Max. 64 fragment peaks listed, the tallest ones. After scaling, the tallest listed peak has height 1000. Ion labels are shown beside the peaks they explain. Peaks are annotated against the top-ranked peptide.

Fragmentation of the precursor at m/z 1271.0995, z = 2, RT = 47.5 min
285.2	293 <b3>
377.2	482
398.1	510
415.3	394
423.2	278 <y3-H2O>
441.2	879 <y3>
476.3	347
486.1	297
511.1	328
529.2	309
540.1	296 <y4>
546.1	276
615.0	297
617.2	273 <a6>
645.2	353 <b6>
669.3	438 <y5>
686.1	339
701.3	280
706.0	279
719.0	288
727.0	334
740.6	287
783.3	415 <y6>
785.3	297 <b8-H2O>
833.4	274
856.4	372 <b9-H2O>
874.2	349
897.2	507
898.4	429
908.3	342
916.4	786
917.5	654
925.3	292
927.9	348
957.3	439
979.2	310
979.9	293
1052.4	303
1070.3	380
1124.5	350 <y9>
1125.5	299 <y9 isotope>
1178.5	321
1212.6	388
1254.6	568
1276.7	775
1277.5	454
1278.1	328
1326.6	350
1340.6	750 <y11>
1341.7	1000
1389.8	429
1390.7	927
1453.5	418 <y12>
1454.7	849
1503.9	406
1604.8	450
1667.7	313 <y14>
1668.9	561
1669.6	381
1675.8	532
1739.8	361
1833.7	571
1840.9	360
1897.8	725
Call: VANC[+57.0215]SLGTATIISENLNNEVM[+15.9949]M[+15.9949]K
Conf.: 99%
Modifications: carbamidomethylation on C4, oxidation on M21 and oxidation on M22
Elemental formula: C103H177N29O39S3
Monoisotopic mass: 2540.1921 Da
Precursor error: -3.0 ppm
Intensity explained: 22%
Bond coverage: 10 of 22
Protein match: Rab11 family-interacting protein 1 (RAB11FIP1, Q6WKZ4)
Location: 1189-1211
Protein's organism: Homo sapiens

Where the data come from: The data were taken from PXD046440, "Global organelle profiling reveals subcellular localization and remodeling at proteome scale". Species in the dataset: Homo sapiens and Human coronavirus OC43. Sample details: strain: HEK293; material: cells. Cleavage enzyme: trypsin. Acquired on Orbitrap Fusion Lumos with HCD. Fragment tolerance: 0.5 m/z.